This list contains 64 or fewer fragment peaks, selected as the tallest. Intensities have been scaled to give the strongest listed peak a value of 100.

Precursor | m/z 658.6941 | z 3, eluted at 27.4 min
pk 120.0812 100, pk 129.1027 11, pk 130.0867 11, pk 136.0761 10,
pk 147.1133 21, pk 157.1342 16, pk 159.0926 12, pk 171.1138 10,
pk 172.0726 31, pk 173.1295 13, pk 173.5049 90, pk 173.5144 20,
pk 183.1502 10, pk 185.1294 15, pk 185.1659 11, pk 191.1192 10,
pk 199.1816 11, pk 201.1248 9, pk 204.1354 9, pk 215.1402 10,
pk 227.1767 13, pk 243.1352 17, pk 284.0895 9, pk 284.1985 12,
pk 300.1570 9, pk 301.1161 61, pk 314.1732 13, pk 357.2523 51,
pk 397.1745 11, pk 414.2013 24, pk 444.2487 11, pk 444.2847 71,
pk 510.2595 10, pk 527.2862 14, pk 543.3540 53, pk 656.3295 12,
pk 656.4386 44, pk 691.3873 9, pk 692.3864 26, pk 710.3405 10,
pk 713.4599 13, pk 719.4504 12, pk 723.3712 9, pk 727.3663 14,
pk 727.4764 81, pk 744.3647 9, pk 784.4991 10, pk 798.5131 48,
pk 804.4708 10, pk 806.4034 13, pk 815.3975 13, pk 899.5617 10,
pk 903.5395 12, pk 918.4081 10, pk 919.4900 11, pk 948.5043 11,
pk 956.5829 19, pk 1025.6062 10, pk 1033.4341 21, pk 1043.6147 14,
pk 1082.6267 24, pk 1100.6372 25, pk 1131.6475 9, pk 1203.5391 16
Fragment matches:
147.1133 → y1
357.2523 → y3
444.2847 → y4
543.3540 → y5
656.4386 → y6
727.4764 → y7
798.5131 → y8
899.5617 → y9
956.5829 → y10
1043.6147 → y11
1100.6372 → y12
172.0726 → b2
301.1161 → b3
414.2013 → b4
527.2862 → b5
656.3295 → b6
727.3663 → b7
129.1027 → y1-H2O
130.0867 → y1-NH3
1025.6062 → y11-H2O
1082.6267 → y12-H2O
284.0895 → b3-NH3
397.1745 → b4-NH3
510.2595 → b5-NH3
710.3405 → b7-NH3
157.1342 → internal AI-CO
185.1294 → internal AI
199.1816 → internal LL-CO
215.1402 → internal EL-CO
227.1767 → internal LL
243.1352 → internal EL
284.1985 → internal AIV
300.1570 → internal GEL
314.1732 → internal LEA
120.0812 → imm F
Proposed sequence: NGELLEAFGSGTAAIVSPIK
Confidence in the match: 0.99
Not ruled out: n/a
Mods: none
Calculated monoisotopic mass: 1973.0470 Da
Precursor mass error: +6.8 ppm
Species: Saccharomyces cerevisiae
Neutral mass: 1973.060 Da

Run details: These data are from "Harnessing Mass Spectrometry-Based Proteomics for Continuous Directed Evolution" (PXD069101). Sample organism: Saccharomyces cerevisiae. Protein digestion was performed with trypsin. The data were collected using HCD fragmentation.